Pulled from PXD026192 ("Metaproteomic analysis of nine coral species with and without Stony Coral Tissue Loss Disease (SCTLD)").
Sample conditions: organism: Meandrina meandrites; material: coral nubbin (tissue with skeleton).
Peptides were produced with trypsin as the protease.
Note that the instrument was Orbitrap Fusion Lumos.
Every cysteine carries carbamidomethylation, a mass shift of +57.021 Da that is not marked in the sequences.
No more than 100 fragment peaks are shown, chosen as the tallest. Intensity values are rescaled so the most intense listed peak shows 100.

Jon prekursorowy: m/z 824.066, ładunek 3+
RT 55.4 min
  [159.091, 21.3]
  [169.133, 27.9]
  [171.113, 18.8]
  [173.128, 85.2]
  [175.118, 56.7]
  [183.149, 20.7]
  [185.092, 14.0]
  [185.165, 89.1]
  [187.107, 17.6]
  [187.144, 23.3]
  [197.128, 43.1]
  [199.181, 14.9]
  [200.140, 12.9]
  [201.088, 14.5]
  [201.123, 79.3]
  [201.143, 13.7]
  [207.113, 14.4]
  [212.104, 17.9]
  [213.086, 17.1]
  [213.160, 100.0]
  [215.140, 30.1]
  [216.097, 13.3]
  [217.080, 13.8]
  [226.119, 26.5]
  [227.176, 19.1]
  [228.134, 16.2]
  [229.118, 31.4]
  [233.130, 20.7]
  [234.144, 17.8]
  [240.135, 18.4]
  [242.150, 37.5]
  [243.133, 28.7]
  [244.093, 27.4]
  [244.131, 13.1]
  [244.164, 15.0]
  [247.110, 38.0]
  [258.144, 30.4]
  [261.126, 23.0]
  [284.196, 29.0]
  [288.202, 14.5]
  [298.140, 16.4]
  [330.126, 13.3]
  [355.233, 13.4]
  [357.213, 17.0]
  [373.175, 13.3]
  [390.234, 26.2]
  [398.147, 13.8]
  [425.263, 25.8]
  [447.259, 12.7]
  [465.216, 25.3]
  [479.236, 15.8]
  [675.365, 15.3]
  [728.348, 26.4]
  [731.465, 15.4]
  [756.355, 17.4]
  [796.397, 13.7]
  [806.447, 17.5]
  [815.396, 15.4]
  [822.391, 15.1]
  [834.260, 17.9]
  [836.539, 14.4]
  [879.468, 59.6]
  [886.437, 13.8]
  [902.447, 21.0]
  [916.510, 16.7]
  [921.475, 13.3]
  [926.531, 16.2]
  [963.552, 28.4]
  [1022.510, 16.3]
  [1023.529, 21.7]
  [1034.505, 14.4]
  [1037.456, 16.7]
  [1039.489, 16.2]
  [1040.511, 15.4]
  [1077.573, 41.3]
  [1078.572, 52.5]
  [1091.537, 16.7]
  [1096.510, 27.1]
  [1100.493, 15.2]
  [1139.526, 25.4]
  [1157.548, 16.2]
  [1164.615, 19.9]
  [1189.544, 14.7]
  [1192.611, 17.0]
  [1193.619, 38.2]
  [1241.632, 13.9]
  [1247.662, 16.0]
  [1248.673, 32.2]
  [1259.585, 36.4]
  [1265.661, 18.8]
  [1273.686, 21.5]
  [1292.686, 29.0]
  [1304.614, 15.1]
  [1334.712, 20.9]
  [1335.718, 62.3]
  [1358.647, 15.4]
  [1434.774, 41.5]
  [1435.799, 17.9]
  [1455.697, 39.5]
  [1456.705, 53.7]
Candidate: SLLDESELQPVYGCPLEDHLR
Conf.: 0.99
Modifications: only the fixed ones; Molecular formula: C107H168N28O37S; Calculated mass: 2469.1846 Da; Intensity explained: 24%; Bond coverage: 10 of 20; Observed mass: 2469.176 Da; Residues whose order the peaks leave open: S1-L2, L3-Q9, P15-D18
Peaks accounted for:
| m/z | ion |
|---|---|
| 173.128 | a(2) |
| 175.118 | y(1) |
| 201.123 | b(2) |
| 288.202 | y(2) |
| 425.263 | y(3) |
| 728.348 | y(12)^2 |
| 879.468 | y(7) |
| 1039.489 | y(8) |
| 1096.510 | y(9) |
| 1139.526 | b(20)-H2O^2 |
| 1193.619 | b(11)-H2O |
| 1259.585 | y(10) |
| 1358.647 | y(11) |
| 1455.697 | y(12) |
| 1456.705 | y(12) isotope |